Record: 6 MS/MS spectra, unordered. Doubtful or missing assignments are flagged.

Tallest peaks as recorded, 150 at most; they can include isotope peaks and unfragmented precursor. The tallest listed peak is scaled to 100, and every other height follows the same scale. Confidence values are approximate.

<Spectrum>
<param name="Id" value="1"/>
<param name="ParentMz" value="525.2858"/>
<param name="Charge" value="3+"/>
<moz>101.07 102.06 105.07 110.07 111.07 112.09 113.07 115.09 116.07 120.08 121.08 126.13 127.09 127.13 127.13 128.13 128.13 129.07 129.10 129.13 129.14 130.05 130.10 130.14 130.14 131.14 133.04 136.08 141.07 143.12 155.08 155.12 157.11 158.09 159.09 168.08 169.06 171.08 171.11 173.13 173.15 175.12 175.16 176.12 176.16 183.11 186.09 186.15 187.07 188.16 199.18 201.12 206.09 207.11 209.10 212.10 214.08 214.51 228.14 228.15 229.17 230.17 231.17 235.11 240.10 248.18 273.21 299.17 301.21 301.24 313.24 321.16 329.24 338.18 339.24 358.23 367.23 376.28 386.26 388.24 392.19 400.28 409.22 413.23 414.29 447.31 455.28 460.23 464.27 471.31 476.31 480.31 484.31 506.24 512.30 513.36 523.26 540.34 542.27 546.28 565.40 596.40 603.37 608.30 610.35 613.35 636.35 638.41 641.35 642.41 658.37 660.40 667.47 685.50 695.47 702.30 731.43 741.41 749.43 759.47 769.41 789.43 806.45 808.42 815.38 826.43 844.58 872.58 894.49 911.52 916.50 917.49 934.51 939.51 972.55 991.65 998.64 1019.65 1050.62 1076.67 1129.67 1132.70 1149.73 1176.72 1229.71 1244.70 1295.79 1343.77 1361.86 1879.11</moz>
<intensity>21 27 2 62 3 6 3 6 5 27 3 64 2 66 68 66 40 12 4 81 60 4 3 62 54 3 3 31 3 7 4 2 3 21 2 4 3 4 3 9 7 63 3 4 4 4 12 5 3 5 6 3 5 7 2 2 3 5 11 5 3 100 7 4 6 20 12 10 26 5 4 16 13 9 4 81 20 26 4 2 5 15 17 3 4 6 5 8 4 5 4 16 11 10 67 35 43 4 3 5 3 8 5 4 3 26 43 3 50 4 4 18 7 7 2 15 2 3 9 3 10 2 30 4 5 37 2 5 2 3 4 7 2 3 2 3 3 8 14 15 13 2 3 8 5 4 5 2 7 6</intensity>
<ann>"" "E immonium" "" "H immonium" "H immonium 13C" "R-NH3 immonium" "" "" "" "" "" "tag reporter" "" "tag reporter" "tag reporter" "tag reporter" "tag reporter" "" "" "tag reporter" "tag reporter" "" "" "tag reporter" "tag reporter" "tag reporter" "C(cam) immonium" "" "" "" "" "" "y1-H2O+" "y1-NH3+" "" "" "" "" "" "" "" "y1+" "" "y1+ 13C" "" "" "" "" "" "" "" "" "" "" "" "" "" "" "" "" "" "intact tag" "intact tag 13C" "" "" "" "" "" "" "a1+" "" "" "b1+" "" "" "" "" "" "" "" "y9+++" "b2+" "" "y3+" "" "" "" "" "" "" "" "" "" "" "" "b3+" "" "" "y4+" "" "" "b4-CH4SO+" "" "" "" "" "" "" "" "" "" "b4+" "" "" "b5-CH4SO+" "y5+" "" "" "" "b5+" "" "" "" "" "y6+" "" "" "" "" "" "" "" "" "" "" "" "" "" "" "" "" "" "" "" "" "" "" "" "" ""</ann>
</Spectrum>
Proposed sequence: (+229.16)-VALM(+15.99)VLC(+57.02)ETHR - confident
Modifications: a TMT 6/10/11-plex tag on the N-terminus, oxidation on M4 and carbamidomethylation on C7 | Measured neutral mass: 1572.836 Da

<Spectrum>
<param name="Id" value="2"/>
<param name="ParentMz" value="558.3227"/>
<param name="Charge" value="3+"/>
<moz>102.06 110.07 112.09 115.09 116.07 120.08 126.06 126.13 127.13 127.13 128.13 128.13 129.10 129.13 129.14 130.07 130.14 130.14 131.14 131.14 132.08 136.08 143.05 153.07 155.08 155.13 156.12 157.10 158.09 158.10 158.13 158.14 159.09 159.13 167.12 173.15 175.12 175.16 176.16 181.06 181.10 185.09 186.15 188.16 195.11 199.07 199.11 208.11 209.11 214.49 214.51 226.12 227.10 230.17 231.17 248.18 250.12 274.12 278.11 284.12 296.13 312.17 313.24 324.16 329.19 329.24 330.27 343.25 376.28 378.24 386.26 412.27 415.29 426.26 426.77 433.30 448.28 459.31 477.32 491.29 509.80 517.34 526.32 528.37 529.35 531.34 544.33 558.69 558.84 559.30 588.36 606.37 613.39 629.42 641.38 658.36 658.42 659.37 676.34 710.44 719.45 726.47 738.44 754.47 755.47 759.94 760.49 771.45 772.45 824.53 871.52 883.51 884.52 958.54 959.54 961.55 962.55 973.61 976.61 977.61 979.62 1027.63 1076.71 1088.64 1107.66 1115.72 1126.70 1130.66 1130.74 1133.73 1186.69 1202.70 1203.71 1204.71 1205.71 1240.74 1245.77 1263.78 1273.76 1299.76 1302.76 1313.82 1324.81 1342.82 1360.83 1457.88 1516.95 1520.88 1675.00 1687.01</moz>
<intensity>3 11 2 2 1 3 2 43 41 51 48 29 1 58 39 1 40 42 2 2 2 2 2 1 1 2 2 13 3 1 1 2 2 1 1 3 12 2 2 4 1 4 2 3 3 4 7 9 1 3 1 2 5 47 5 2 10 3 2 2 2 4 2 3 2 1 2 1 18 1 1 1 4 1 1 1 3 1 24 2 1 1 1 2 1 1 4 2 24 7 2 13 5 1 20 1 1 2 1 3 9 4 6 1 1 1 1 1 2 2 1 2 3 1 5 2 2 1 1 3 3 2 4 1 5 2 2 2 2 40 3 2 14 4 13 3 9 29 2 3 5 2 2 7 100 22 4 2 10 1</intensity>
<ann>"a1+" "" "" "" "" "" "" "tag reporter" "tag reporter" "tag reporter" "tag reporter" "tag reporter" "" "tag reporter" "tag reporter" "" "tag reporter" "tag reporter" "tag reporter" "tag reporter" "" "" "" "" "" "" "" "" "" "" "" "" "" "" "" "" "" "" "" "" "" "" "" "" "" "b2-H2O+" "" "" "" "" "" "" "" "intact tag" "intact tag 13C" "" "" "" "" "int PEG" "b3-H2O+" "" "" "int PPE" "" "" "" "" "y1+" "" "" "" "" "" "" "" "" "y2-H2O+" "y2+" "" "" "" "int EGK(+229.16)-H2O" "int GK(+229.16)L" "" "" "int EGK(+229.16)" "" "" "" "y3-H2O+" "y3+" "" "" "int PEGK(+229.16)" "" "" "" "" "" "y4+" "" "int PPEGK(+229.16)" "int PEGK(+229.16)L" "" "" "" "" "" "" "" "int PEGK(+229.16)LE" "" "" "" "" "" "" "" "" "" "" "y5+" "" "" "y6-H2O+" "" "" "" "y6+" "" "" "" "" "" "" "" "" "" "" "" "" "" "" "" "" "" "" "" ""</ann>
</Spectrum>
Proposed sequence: (+42.01)-SSPPEGK(+229.16)LETK(+229.16) - confident
Modifications: acetylation on the N-terminus, a TMT 6/10/11-plex tag on K7 and a TMT 6/10/11-plex tag on K11 | Measured neutral mass: 1671.946 Da

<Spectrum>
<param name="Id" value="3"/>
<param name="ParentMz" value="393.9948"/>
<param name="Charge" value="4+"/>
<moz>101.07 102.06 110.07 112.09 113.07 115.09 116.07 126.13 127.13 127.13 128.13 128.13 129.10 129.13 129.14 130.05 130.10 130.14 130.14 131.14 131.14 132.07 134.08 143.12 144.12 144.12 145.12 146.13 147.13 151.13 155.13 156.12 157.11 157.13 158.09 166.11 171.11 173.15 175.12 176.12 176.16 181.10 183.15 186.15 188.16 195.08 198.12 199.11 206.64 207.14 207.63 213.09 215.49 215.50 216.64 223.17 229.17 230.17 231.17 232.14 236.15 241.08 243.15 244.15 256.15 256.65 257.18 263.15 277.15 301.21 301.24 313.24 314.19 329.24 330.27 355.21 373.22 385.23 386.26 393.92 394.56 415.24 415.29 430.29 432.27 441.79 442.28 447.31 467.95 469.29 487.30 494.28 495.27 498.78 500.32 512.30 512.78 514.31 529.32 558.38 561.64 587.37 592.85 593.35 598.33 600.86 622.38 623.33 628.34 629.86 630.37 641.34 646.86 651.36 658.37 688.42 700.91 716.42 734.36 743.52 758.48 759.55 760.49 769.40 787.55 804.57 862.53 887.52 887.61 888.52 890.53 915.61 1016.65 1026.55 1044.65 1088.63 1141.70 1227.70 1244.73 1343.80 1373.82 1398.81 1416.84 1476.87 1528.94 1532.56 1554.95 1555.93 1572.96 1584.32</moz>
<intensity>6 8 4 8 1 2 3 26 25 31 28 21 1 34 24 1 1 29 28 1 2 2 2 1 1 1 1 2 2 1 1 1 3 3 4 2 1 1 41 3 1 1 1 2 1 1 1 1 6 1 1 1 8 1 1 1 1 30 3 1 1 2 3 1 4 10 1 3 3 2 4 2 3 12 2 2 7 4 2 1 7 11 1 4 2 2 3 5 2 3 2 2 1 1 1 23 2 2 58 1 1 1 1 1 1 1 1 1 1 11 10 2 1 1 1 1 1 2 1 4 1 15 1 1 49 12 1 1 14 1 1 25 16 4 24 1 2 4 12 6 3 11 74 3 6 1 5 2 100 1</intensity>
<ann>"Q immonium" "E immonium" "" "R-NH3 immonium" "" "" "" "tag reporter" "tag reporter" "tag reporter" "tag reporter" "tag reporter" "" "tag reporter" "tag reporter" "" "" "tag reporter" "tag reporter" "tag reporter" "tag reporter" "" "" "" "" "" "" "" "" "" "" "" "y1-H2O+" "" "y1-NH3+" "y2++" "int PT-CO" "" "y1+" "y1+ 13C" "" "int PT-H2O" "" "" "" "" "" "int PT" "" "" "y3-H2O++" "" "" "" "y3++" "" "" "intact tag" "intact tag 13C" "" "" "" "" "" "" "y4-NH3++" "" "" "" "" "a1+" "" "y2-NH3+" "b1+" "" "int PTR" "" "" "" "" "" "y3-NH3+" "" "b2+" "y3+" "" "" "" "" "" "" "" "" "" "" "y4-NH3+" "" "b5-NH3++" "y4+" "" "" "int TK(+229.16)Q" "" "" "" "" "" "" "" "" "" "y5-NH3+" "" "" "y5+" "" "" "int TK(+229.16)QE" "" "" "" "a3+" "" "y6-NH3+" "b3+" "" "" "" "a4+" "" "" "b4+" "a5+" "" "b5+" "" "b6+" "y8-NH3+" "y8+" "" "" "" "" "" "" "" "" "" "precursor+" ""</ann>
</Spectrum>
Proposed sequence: (+229.16)-VTK(+229.16)QEPTRR - confident
Modifications: a TMT 6/10/11-plex tag on the N-terminus and a TMT 6/10/11-plex tag on K3 | Measured neutral mass: 1571.950 Da

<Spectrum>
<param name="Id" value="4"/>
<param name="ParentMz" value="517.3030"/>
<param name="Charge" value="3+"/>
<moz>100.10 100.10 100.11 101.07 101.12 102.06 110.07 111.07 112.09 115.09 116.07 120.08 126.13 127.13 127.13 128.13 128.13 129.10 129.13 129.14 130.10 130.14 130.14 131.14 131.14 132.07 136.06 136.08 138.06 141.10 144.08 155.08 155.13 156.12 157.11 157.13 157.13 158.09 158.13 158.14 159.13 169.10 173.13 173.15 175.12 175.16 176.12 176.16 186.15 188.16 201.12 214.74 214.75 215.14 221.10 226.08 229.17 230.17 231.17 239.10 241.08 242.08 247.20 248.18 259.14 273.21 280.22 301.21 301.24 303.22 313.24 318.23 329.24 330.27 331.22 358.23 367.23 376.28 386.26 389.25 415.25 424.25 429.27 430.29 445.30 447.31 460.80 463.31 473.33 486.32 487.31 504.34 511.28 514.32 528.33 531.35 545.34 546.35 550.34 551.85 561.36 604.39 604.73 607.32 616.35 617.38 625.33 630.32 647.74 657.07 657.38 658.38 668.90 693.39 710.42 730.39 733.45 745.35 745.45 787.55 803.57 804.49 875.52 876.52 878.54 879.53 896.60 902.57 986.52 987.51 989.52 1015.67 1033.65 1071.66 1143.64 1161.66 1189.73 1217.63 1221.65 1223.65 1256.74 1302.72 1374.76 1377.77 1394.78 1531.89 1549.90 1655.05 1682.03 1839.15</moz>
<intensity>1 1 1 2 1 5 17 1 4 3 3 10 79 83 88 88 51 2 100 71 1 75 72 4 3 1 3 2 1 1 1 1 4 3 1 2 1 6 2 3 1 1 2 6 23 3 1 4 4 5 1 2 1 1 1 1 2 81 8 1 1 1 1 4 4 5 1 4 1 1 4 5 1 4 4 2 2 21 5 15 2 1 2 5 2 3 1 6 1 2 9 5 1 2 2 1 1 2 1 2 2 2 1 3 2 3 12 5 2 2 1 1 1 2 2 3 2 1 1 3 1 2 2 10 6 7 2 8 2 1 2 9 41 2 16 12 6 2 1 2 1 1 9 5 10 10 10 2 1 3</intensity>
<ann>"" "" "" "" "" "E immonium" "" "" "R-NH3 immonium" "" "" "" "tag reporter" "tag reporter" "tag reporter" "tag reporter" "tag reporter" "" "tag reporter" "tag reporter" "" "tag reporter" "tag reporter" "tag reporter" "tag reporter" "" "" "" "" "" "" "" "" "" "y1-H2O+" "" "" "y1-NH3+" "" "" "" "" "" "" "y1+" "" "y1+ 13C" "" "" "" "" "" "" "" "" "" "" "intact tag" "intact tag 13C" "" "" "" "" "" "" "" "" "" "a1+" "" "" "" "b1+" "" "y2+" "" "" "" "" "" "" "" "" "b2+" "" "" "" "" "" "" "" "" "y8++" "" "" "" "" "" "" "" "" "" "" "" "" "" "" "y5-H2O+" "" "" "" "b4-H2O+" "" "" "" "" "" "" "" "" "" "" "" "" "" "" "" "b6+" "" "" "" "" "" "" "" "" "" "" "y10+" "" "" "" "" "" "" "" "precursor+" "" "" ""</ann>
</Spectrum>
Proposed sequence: (+229.16)-VTVM(+15.99)LLETSRR - unlikely
Measured neutral mass: 1548.887 Da

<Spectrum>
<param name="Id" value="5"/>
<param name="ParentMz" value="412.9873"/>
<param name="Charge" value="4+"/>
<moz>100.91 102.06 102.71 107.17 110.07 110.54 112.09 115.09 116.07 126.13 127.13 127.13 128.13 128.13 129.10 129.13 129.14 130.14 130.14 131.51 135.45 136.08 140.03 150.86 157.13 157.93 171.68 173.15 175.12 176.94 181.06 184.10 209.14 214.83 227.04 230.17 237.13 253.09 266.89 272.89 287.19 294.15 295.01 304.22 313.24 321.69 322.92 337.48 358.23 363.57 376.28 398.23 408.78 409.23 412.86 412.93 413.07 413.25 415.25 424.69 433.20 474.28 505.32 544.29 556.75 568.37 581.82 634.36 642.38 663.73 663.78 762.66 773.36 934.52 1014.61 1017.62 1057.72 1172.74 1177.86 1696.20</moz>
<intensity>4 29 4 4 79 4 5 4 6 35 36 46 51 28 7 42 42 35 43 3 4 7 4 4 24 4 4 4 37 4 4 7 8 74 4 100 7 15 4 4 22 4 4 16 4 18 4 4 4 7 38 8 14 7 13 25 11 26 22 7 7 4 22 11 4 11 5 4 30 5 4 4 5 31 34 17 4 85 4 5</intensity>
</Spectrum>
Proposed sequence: unassigned
Measured neutral mass: 1647.920 Da

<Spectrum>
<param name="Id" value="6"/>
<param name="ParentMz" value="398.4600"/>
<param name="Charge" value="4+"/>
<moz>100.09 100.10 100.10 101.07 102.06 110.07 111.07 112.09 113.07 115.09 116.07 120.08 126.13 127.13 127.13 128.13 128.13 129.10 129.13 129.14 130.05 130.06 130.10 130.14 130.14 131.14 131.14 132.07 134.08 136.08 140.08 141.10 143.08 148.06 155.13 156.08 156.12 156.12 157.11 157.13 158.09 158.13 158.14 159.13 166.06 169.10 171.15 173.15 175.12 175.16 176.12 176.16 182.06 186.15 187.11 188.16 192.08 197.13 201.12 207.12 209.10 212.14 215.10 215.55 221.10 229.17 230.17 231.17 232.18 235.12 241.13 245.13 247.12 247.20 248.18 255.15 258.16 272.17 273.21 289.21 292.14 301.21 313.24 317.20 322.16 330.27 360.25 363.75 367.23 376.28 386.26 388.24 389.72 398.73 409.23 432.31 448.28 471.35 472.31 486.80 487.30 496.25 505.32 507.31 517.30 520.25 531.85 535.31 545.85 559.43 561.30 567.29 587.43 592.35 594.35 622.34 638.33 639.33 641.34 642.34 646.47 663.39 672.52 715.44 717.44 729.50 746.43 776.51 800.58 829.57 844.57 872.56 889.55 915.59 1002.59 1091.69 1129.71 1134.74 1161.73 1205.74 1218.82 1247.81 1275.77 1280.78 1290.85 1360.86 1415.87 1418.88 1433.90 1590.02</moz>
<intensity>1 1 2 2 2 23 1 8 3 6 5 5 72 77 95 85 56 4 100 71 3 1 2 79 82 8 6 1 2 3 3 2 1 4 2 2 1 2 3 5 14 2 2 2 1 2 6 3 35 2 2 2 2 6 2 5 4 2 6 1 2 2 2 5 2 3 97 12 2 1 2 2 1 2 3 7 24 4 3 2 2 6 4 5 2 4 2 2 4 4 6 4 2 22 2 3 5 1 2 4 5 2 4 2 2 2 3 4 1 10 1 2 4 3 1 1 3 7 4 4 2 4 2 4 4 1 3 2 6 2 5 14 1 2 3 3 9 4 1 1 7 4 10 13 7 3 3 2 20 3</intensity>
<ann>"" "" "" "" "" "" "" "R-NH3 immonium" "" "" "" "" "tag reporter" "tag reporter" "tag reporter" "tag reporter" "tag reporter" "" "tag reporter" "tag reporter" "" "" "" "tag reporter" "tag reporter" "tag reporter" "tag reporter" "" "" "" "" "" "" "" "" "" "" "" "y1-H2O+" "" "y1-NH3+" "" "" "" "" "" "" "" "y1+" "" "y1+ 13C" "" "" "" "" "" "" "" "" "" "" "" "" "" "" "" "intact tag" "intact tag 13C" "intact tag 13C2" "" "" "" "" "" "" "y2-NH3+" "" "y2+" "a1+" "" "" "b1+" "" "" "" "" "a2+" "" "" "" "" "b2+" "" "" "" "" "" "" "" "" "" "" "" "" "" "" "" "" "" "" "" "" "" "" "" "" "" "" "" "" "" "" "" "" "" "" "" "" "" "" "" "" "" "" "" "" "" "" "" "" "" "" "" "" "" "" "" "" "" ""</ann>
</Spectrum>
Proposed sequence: (+229.16)-ASVSGSM(+15.99)PM(+15.99)PLPR - unlikely
Measured neutral mass: 1589.811 Da

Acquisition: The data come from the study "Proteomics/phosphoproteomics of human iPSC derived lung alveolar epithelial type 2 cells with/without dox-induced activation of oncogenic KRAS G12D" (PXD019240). Taxon: Homo sapiens. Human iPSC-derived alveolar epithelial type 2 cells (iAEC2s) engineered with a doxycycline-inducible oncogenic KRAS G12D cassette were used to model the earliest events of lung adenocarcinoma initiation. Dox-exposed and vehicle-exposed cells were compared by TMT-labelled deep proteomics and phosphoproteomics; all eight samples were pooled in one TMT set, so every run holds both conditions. Digest: trypsin. The mass spectrometer was Q Exactive HF-X. The software merged each recognised isotope cluster into one peak at charge 1.